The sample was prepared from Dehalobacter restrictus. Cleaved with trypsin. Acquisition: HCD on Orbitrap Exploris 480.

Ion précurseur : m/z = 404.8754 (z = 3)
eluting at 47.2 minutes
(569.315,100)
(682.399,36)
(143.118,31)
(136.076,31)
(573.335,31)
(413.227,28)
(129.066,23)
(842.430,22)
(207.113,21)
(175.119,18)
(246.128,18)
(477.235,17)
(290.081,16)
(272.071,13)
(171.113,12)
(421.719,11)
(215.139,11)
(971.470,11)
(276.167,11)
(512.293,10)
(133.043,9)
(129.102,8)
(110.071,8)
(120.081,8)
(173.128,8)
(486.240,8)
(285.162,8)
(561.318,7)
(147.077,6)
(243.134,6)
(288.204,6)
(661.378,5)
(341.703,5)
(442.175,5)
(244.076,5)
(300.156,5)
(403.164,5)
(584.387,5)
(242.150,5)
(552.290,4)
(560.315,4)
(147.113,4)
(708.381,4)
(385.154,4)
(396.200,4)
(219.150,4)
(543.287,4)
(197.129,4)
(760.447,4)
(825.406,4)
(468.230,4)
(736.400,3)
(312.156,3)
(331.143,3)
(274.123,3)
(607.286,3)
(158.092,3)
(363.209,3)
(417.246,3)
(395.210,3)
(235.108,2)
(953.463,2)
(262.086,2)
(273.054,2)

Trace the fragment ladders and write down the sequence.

The precursor appears at m/z 404.8754 with charge 3+; its neutral mass is 1211.604 Da.

For the y series, read from the C-terminus and start from water plus a proton (19.018):
y1 175.119: +156.101 = R
y2 276.167: +101.048 = T
y3 413.227: +137.060 = H
y4 512.293: +99.066 = V
y5 569.315: +57.022 = G
y6 682.399: +113.084 = L/I
y7 842.430: +160.031 = C(+57.02)
y8 971.470: +129.040 = E
Going from the last y ion to the whole peptide (MH+): 241.14 = maybe L/I + Q; order not shown

b series, read from the N-terminus, beginning at a proton (1.007):
b? 129.066: +128.059 = maybe Q, or A + G; order not shown
b? 242.150: +113.084 = L/I

Combined: [gap 128.059]LEC(+57.02)LGVHTR. These steps give only the mass of each gap. Mass does not tell L from I, so L stands for either.

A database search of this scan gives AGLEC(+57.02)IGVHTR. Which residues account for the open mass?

128.059 Da is AG, whose residues add up to 128.059.
The peptide's calculated mass is 1211.608 Da.

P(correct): 0.99
Peak annotations: y5 at 569.32 | y6 at 682.40 | int GL-CO at 143.12 | y3 at 413.23 | b2 at 129.07 | y7 at 842.43 | y1 at 175.12 | int C(+57.02)I-CO at 246.13 | y8-H2O^2+ at 477.24 | int EC(+57.02) at 290.08 | int EC(+57.02)-H2O at 272.07 | int GL at 171.11 | y7^2+ at 421.72 | int LE-CO at 215.14 | y8 at 971.47 | y2 at 276.17 | y4 at 512.29 | C(cam) immonium at 133.04 | H immonium at 110.07 | y8^2+ at 486.24 | y5^2+ at 285.16 | int LE at 243.13 | y6^2+ at 341.70 | int GLE at 300.16 | int LEC(+57.02) at 403.16 | b3 at 242.15 | y5-NH3 at 552.29 | int LEC(+57.02)-H2O at 385.15 | y3-NH3 at 396.20 | y7-NH3 at 825.41 | int C(+57.02)IG at 331.14 | int C(+57.02)I at 274.12 | y1-NH3 at 158.09 | y3-H2O at 395.21 | y8-H2O at 953.46 | int EC(+57.02)-CO at 262.09